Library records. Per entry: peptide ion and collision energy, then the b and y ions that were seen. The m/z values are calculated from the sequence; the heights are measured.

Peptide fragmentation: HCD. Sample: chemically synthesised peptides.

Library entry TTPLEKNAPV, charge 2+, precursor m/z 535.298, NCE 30
118.086	2	y1
203.103	14	b2
215.139	26	y2
286.176	2	y3
434.250	100	y8++
484.774	2	y9++
528.314	3	y5
657.357	11	y6
770.441	6	y7
855.457	3	b8
867.493	20	y8

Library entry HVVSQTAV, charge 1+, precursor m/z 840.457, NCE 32
237.135	100	b2
336.203	71	b3
423.235	15	b4
551.294	24	b5
652.341	25	b6
723.378	15	b7

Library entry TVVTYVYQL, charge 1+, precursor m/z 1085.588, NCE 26
201.123	16	b2
260.160	23	y2
300.192	19	b3
401.239	30	b4
423.224	28	y3
522.292	12	y4
564.303	81	b5
663.371	100	b6
685.356	12	y5
786.403	12	y6
826.435	28	b7
885.472	7	y7
954.493	18	b8

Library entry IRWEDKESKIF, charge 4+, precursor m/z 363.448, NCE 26
135.600	3	b2++
166.086	45	y1
228.640	3	b3++
270.192	14	b2
279.170	7	y2
376.221	5	y6++
394.533	3	y9+++
407.265	5	y3
429.235	7	b10+++
433.735	19	y7++
446.566	100	y10+++
494.297	9	y4
498.256	6	y8++
586.807	30	b9++
591.295	6	y9++
623.340	6	y5
700.341	4	b5

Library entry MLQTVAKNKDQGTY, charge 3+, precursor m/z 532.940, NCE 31
182.081	100	y1
245.132	31	b2
283.129	19	y2
340.150	4	y3
373.190	8	b3
468.209	6	y4
474.238	4	b4
477.238	6	y8++
512.757	10	y9++
562.291	8	y10++
612.815	30	y11++
629.335	4	b11++
676.844	43	y12++
711.331	6	y6
733.386	44	y13++
825.374	14	y7
886.482	3	b8
953.469	13	y8
1024.506	16	y9

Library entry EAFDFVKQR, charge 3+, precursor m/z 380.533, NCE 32
175.119	29	y1
216.140	4	y3++
265.674	11	y4++
303.178	30	y2
339.208	40	y5++
396.722	56	y6++
431.272	100	y3
470.256	29	y7++
505.775	2	y8++
530.341	73	y4
677.409	38	y5
792.436	30	y6

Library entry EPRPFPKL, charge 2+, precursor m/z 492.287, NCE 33
132.102	12	y1
260.197	10	y2
314.166	2	b5++
357.250	19	y3
383.204	7	b3
426.740	21	b7++
427.766	39	y7++
480.257	2	b4
601.371	2	y5
627.325	100	b5
757.472	4	y6
852.473	11	b7
854.525	2	y7